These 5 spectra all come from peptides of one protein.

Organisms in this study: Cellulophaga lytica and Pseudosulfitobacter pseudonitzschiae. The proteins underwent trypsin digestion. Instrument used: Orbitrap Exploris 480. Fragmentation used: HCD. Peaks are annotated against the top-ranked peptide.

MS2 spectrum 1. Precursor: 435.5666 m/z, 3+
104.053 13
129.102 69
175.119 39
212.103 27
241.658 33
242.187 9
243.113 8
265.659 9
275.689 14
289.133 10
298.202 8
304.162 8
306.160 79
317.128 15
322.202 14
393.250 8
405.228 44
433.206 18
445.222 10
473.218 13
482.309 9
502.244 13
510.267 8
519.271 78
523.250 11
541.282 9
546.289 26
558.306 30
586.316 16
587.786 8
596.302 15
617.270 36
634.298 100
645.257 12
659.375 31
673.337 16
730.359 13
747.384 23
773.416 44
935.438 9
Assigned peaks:
104.053  immonium M
175.119  y1
242.187  b2
289.133  y2-17
306.160  y2
317.128  int QGM
405.228  y3
445.222  int KQGM
502.244  y4-17
519.271  y4
523.250  y9-18^2+
541.282  b5-17
558.306  b5
587.786  y10-17^2+
596.302  y10^2+
617.270  y5-17
634.298  y5
730.359  y6-17
747.384  y6
935.438  y8
Candidates, best first:
1. LKQGMLDNVMR: 99%

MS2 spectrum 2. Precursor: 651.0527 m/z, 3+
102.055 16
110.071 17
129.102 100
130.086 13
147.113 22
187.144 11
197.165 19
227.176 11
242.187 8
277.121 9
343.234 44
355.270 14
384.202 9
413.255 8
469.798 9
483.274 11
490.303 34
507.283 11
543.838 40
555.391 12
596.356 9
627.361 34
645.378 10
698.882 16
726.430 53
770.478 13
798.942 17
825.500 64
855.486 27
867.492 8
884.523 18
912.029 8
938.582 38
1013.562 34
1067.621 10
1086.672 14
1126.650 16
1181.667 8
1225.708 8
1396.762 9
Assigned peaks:
102.055  immonium E
110.071  immonium H
129.102  y1-18
130.086  y1-17
147.113  y1
227.176  int IL
242.187  b2
343.234  y3
355.270  b3
384.202  int VHF
413.255  y7^2+
469.798  y8^2+
483.274  int VVHF
490.303  y4
507.283  b9^2+
555.391  b5
627.361  y5
645.378  prec-17^3+
698.882  y12^2+
726.430  y6
770.478  b7
798.942  y14^2+
825.500  y7
855.486  y15^2+
867.492  b8-17
884.523  b8
912.029  y16^2+
938.582  y8
1013.562  b9
1067.621  y9
1126.650  b10
1181.667  y10
1225.708  b11
1396.762  y12
Candidates, best first:
1. KILSITNNELVVHFPVK: 99%

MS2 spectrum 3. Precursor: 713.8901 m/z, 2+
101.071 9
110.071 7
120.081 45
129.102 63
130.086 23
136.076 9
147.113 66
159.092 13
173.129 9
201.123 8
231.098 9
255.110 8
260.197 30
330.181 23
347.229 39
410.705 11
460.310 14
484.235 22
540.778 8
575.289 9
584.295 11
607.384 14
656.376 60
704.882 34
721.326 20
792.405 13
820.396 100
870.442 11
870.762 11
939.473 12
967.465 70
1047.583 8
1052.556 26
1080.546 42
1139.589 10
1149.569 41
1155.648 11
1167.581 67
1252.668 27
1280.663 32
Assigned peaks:
120.081  immonium F
129.102  y1-18
130.086  y1-17
136.076  immonium Y
147.113  y1
173.129  int LS-28
201.123  int LS
255.110  b2-17
260.197  y2
347.229  y3
410.705  b8^2+
460.310  y4
484.235  b9^2+
540.778  b10^2+
575.289  b11-18^2+
584.295  b11^2+
607.384  y5
656.376  y12^2+
704.882  prec-18^2+
721.326  b7
792.405  a8
820.396  b8
939.473  a9
967.465  b9
1052.556  a10
1080.546  b10
1139.589  a11
1149.569  b11-18
1155.648  y11
1167.581  b11
1252.668  a12
1280.663  b12
Candidates, best first:
1. DRATGYGVFLSIK: 99%

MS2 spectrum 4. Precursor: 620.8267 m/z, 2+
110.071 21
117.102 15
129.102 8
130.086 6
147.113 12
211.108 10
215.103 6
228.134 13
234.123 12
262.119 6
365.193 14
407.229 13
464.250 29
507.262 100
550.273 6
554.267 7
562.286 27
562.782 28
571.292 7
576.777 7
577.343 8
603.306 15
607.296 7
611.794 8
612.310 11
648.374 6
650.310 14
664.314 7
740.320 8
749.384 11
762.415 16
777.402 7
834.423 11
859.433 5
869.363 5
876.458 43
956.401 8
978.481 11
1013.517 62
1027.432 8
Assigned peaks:
110.071  immonium H
129.102  y1-18
130.086  y1-17
147.113  y1
211.108  b2-17
228.134  b2
365.193  b3
407.229  y3
464.250  y4
507.262  y9^2+
562.782  y10-17^2+
571.292  y10^2+
612.310  prec-17^2+
648.374  y6
664.314  b6
762.415  y7
777.402  b7
834.423  b8
859.433  y8-17
876.458  y8
1013.517  y9
Candidates, best first:
1. VQHNNALGPYK: 99%

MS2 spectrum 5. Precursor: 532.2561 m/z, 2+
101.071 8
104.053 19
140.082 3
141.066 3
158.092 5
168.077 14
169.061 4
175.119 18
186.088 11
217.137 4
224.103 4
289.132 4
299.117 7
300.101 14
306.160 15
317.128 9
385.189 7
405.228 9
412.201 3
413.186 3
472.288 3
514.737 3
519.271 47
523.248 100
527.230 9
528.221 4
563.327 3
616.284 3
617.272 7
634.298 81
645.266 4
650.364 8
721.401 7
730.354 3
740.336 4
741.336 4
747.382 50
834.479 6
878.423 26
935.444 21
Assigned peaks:
101.071  a1
104.053  immonium M
158.092  a2
168.077  b2-18
169.061  b2-17
175.119  y1
186.088  b2
289.132  a3
299.117  b3-18
300.101  b3-17
306.160  y2
317.128  b3
405.228  y3
412.201  b4-18
413.186  b4-17
519.271  y4
523.248  prec-18^2+
527.230  b5-18
616.284  y5-18
617.272  y5-17
634.298  y5
730.354  y6-17
740.336  b7-18
747.382  y6
878.423  y7
935.444  y8
Candidates, best first:
1. QGMLDNVMR: 99%

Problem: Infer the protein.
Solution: Glutamate dehydrogenase (Celly_1161, F0RFP1, Cellulophaga lytica).

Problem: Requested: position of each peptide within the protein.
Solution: LKQGMLDNVMR (9-19), QGMLDNVMR (11-19), KILSITNNELVVHFPVK (36-52), VQHNNALGPYK (66-76), DRATGYGVFLSIK (197-209).

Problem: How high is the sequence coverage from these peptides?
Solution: covered=52; length=427 residues; coverage=12%